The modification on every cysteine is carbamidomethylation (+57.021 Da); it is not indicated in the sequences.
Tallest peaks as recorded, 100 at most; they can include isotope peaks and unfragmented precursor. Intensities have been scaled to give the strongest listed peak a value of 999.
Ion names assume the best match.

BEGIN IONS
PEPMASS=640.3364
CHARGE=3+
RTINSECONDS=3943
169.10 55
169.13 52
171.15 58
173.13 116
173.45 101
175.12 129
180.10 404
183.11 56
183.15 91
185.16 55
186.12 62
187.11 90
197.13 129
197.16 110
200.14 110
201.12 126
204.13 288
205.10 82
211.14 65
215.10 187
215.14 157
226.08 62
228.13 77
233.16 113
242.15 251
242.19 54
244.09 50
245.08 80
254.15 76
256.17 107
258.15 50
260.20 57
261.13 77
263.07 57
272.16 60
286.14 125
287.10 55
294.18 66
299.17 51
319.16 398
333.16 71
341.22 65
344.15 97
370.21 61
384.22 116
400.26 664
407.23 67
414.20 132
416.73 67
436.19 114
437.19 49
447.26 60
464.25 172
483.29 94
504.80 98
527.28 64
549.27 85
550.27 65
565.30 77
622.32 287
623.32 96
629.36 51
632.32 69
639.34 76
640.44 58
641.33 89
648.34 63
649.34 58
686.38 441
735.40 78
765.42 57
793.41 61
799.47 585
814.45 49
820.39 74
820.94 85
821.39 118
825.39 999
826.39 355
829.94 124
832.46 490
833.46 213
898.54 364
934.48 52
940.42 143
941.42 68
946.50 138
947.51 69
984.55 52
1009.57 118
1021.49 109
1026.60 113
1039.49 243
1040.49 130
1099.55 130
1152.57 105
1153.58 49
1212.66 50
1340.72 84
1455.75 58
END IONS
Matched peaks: 204.13 is y2; 319.16 is y3; 447.26 is y4; 765.42 is y13^2; 829.94 is y14^2; 261.13 is b2; 186.12 is y2-H2O; 187.11 is y2-NH3; 272.16 is y5-NH3^2; 820.94 is y14-H2O^2; 197.13 is b2-CH4SO
Sequences that fit:
1) IM(+15.99)ENLTQIREDIKN(+0.98)GK [possible, 55%]

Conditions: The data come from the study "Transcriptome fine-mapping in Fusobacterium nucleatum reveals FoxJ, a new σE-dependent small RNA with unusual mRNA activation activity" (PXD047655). Organism(s): Fusobacterium nucleatum subsp. nucleatum ATCC 23726. Digestion: trypsin. Fragmentation: HCD; instrument: Orbitrap Fusion.